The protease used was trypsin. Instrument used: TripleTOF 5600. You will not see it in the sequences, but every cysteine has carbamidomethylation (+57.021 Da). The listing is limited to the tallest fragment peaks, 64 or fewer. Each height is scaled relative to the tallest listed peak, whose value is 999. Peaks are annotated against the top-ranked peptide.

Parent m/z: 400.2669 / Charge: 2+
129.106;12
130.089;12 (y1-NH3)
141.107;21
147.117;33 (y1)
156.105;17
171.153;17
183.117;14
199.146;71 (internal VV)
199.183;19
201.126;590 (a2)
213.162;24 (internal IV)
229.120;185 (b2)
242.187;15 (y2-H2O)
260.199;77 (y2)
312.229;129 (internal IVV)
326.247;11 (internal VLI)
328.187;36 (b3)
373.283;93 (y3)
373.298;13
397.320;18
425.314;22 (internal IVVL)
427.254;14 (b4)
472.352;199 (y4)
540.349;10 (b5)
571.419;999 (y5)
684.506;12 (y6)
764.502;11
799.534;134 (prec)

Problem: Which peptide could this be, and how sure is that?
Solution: DIVVLIK, probability 98%

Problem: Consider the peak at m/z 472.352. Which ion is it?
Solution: That peak, m/z 472.352, is y4: the last 4 residues (VLIK), charge 1+.

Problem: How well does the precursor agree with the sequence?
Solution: Expected m/z 400.2680; deviation -2.8 ppm.